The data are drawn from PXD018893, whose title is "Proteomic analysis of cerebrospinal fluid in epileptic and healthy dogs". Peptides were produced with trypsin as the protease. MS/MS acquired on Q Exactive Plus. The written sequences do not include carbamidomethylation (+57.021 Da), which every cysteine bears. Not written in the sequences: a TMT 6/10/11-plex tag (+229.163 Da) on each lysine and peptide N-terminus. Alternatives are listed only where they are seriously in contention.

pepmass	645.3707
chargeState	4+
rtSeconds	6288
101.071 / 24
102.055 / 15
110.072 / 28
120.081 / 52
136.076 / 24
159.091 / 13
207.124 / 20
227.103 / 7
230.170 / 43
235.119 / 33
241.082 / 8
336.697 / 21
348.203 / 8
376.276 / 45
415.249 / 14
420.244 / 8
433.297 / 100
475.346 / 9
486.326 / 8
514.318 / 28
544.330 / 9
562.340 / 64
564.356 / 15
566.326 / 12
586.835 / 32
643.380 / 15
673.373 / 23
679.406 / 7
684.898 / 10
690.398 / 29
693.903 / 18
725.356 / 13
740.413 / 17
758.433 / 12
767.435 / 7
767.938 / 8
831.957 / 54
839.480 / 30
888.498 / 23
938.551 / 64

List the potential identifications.
GQVPEVVPHITFELLQEGK
Probability correct: 0.99
Competing matches: nothing close

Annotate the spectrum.
101.071 immonium Q, 102.055 immonium E, 110.072 immonium H, 120.081 immonium F, 207.124 internal PH-CO, 227.103 internal PE, 230.170 cleaved tag, 235.119 internal PH, 336.697 y4-H2O^2, 348.203 internal PHI, 376.276 y1, 415.249 b2, 433.297 y2, 486.326 a3, 514.318 b3, 544.330 y3-H2O, 562.340 y3, 586.835 b9^2, 643.380 b10^2, 673.373 y4-NH3, 684.898 b11-H2O^2, 690.398 y4, 693.903 b11^2, 725.356 internal PHITFE, 740.413 b5, 758.433 b12-H2O^2, 767.435 b12^2, 767.938 b12^2+i, 831.957 b13^2, 839.480 b6, 888.498 b14^2, 938.551 b7

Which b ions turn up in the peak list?
b2, b3, b5, b6, b7, b9, b10, b11, b12, b13 and b14.